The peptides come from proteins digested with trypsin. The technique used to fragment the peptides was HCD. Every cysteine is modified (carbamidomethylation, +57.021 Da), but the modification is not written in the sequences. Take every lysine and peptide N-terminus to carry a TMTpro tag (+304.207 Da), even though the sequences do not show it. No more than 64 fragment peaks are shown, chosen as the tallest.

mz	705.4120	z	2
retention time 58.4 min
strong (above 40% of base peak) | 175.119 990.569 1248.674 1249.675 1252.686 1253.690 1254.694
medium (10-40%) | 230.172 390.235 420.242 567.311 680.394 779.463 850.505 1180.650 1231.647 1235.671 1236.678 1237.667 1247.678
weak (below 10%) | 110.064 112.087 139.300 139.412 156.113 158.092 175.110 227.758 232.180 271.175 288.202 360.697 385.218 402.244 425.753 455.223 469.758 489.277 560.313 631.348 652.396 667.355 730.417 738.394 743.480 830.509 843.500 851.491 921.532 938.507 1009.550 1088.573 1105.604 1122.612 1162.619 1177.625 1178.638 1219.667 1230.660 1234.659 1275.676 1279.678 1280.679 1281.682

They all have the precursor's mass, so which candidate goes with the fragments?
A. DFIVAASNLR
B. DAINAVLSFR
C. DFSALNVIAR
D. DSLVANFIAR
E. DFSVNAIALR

Chosen: A (DFIVAASNLR). Matches (b and y ions) = 16 for A, 3 for B, 5 for C, 3 for D and 8 for E.

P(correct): 0.90
Annotation:
112.087,Imm-R-NH3
158.092,y1-NH3
175.119,y1
271.175,y2-NH3
288.202,y2
385.218,y3-NH3
402.244,y3
420.242,b1
489.277,y4
560.313,y5
567.311,b2
631.348,y6
652.396,a3
680.394,b3
730.417,y7
779.463,b4
843.500,y8
850.505,b5
921.532,b6
990.569,y9
1122.612,b8